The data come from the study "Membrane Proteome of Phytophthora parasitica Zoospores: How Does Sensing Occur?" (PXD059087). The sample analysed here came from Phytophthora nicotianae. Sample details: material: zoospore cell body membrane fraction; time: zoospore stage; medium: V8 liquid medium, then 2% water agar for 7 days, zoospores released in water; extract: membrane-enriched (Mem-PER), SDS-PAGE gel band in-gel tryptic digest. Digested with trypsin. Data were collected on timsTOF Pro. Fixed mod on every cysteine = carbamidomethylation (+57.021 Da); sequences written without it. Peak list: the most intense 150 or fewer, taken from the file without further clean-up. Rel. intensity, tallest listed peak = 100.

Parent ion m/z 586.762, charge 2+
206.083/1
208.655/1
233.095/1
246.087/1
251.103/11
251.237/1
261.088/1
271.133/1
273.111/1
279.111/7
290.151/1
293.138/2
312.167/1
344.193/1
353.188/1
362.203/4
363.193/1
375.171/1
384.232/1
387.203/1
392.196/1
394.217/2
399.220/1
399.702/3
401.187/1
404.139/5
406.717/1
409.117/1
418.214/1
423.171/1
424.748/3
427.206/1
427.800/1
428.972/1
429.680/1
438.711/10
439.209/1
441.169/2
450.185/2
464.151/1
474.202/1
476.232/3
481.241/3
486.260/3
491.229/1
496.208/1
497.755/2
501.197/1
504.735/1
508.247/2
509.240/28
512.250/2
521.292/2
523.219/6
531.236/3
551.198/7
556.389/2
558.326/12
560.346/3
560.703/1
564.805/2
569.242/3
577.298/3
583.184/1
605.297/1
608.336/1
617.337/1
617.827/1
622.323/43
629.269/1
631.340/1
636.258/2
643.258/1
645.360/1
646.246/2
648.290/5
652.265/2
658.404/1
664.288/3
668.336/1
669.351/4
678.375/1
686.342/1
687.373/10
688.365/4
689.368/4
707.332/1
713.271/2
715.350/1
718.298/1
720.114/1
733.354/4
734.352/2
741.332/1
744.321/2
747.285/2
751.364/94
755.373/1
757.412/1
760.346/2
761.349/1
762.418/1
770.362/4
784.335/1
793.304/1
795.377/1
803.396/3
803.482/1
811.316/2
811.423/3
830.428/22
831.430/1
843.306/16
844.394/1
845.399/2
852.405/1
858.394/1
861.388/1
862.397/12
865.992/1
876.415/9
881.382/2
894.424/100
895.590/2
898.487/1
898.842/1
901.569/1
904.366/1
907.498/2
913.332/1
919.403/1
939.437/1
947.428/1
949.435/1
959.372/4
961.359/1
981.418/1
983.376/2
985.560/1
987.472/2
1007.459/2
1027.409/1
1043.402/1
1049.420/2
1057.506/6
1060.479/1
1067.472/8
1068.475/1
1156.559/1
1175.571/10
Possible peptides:
- EYQ(+0.98)ELM(+15.99)NTK, good
Elemental formula: C49H77N11O20S
Share of listed intensity explained: 35%
Backbone bonds with an ion: 4 of 8
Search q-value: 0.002
Protein match: Keratin, type II cytoskeletal 5 (KRT5, P13647)
Organism: Homo sapiens
What each peak is: y3-H2O at 344.193, y3 at 362.203, int LM(+15.99)N at 375.171, y4-H2O at 491.229, y4 at 509.240, b4 at 551.198, y5-CH4SO at 558.326, y5-NH3 at 605.297, y5 at 622.323, b5 at 664.288, y6-H2O at 733.354, y6-H2O+i at 734.352, y6 at 751.364, b6-H2O at 793.304, b6 at 811.316, y7-H2O at 862.397